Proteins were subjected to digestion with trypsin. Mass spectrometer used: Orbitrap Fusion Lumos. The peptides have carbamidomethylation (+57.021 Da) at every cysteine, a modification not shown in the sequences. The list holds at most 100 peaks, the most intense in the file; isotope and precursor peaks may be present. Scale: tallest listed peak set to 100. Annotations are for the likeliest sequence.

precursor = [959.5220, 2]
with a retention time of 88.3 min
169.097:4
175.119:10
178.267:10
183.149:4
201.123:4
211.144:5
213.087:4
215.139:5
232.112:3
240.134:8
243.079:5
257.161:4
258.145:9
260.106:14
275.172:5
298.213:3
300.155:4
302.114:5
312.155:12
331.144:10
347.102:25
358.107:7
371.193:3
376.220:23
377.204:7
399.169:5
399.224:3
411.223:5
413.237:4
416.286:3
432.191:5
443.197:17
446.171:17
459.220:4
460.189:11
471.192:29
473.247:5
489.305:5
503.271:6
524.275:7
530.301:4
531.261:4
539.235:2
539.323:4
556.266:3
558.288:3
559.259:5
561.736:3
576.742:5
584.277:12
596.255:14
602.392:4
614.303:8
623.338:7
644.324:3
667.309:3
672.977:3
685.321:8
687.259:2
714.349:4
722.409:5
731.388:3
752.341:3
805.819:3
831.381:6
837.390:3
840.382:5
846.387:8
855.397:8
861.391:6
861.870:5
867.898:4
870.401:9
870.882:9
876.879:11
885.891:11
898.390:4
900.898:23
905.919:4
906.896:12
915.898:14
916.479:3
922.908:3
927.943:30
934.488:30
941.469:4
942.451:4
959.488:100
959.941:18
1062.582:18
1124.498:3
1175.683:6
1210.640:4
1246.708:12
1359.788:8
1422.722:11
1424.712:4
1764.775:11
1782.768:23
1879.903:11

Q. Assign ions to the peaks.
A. 232.112 = a2, 258.145 = y2-18, 260.106 = b2, 298.213 = int IIA, 300.155 = int ADI, 312.155 = int PDV, 331.144 = b3, 347.102 = int CAD, 377.204 = y3, 411.223 = int PDVV, 413.237 = int ADII, 446.171 = b4, 460.189 = int CADI, 524.275 = y4, 531.261 = a5, 559.259 = b5, 623.338 = y5, 722.409 = y6, 916.479 = y8-18, 934.488 = y8, 1062.582 = y9, 1175.683 = y10, 1246.708 = y11, 1359.788 = y12

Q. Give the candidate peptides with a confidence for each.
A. VCADIIALKPDVVFTEK
Assignment confidence: 99%
Competing matches: none

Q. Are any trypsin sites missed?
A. There are none.

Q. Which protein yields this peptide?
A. T-complex protein 1 subunit gamma (g.27907, A0A1B6F2A8, Cuerna arida), residues 234 to 250.

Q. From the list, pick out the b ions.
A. b2, b3, b4 and b5.

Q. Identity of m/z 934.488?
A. The signal at m/z 934.488 is annotated y8: the last 8 residues (PDVVFTEK), charge 1+.